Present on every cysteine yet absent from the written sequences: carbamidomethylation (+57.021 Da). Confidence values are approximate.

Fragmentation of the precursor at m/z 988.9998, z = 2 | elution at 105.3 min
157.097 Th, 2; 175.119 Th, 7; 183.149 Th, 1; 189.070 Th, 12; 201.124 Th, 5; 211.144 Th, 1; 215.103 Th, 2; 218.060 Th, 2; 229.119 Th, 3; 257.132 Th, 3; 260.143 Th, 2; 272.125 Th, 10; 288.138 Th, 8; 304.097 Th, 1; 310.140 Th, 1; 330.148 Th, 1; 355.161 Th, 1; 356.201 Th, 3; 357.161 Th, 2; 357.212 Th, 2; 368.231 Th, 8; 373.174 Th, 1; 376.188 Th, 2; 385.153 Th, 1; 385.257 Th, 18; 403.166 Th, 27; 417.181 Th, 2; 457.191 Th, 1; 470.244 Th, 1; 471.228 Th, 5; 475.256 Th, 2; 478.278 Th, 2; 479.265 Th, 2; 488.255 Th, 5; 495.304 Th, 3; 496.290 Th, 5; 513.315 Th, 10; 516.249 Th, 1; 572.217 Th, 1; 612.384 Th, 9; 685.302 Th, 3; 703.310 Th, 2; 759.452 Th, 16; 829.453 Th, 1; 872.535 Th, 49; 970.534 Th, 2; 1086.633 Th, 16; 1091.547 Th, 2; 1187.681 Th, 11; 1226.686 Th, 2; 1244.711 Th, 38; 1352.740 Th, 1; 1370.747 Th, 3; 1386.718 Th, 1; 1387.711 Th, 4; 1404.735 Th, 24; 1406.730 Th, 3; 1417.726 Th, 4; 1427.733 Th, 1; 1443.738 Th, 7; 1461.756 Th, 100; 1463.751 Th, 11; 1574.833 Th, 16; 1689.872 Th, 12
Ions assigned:
y1 +R: 175.119
y3 +PI: 385.257
y4 +Q: 513.315
y5 +V: 612.384
y6 +F: 759.452
y7 +L: 872.535
y9 +VD: 1086.633
y10 +T: 1187.681
y11 +G: 1244.711
y12 +C: 1404.735
y13 +G: 1461.756
y14 +I: 1574.833
y15 +D: 1689.872
b2 +MG: 189.070
b3 +V: 288.138
b4 +D: 403.166
b5 +I: 516.249
y3-NH3: 368.231
y4-H2O: 495.304
y4-NH3: 496.290
y8-NH3: 970.534
y11-H2O: 1226.686
y12-H2O: 1386.718
y12-NH3: 1387.711
y13-H2O: 1443.738
b4-H2O: 385.153
a3: 260.143
a5: 488.255
internal GV: 157.097
internal PI-CO: 183.149
internal TV: 201.124
internal PI: 211.144
internal VD: 215.103
internal GC: 218.060
internal DI: 229.119
internal GVD: 272.125
internal GTVD: 373.174
internal DLF: 376.188
internal VDLF: 475.256
Leading candidate: MGVDIGCGTVDLFVQPIR
P(correct): 99%
Other contenders: nothing close
Molecular formula: C86H141N23O26S2; Error: -0.5 ppm; Backbone bonds with an ion: 14 of 17; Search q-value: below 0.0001; Order not fixed by the main ion series: M1-G2, V10-D11, P16-I17

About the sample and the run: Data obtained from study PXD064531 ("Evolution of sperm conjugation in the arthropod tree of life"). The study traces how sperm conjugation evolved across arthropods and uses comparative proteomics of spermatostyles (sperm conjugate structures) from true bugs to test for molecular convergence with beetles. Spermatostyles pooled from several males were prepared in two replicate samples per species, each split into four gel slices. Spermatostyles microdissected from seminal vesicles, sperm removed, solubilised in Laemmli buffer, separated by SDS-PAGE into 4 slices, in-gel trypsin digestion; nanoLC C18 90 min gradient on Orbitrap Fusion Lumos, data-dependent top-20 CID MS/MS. Experimental condition: organism: Cuerna striata; material: spermatostyles (pooled from several males); extract: SDS-PAGE gel slice, in-gel tryptic digest; fraction: gel slice 3. Digestion of the proteins employed trypsin. Spectra were acquired on Orbitrap Fusion Lumos.